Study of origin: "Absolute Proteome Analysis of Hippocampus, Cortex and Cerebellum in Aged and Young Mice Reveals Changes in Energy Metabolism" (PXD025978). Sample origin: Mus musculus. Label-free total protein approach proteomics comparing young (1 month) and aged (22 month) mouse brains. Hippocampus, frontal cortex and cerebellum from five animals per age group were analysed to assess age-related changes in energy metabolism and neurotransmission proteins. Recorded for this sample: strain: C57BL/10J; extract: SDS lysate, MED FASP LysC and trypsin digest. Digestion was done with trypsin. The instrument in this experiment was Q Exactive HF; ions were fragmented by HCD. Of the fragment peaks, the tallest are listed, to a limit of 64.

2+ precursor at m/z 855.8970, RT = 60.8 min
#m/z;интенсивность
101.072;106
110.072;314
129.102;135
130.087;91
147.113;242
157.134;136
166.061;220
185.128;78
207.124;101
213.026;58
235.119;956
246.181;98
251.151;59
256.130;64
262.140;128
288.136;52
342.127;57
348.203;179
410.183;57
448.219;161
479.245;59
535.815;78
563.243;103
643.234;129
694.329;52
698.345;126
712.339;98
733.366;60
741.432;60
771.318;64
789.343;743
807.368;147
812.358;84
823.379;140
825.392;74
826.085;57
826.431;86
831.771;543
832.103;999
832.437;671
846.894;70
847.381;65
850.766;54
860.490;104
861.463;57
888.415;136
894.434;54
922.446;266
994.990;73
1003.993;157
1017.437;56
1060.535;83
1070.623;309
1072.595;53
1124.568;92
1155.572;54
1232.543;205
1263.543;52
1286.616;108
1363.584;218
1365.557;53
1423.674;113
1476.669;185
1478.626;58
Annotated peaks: 147.113 y1, 262.140 y2, 448.219 y3, 563.243 y4, 789.343 y6, 888.415 y7, 1232.543 y10, 1363.584 y11, 1476.669 y12, 807.368 y13^2, 235.119 b2, 348.203 b3, 479.245 b4, 694.329 b6, 823.379 b7, 922.446 b8, 129.102 y1-H2O, 130.087 y1-NH3, 207.124 a2, 846.894 precursor-H2O^2, 847.381 precursor-NH3^2, 251.151 internal-HL, 342.127 internal-PED, 643.234 internal-PEDWD, 101.072 imm. Q, 110.072 imm. H
Proposed peptide: PHLMSQEVPEDWDK, 0.99
Matched intensity: 49% | Bonds covered: 11 of 13 | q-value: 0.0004 | Species: Mus musculus | Observed mass: 1709.779 Da